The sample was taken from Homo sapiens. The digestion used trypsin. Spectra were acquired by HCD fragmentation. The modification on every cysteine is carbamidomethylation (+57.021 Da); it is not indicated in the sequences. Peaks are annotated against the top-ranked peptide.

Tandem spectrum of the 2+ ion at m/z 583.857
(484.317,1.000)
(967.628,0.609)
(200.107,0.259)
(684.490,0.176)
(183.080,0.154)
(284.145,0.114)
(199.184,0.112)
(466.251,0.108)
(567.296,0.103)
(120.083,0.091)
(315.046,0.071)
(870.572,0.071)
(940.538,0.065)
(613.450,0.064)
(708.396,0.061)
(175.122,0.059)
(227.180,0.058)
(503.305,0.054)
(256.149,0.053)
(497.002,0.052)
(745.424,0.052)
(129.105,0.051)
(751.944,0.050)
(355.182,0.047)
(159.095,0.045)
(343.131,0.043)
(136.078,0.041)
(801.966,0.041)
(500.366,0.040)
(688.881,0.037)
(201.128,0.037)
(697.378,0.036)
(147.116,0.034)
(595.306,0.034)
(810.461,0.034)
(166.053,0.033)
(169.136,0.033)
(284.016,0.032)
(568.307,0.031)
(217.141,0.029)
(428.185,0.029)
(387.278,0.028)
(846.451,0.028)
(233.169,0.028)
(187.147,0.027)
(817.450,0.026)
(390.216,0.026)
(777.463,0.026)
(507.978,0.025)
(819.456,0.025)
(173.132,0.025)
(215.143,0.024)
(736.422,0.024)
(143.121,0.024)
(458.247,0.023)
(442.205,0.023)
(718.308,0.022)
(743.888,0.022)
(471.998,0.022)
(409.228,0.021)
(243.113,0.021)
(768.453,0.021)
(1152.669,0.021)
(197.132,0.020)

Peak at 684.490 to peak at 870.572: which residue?
Observed difference: 186.082. Matching residue: tryptophan (W). Residue mass: 186.079.

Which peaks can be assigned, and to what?
175.122 [y1 +R]; 387.278 [y3 +LV]; 500.366 [y4 +L]; 613.450 [y5 +L]; 684.490 [y6 +A]; 870.572 [y7 +W]; 967.628 [y8 +P]; 484.317 [y8^2]; 200.107 [b2 +AQ]; 183.080 [b2-NH3]; 199.184 [internal LL-CO]; 227.180 [internal LL]; 256.149 [internal PW-CO]; 284.145 [internal PW]; 355.182 [internal PWA]; 159.095 [Imm-W]

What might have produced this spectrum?
AQPWALLLVR
Match probability: 99%
Also possible: n/a

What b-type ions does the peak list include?
b2.

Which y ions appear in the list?
y1, y3, y4, y5, y6, y7 and y8.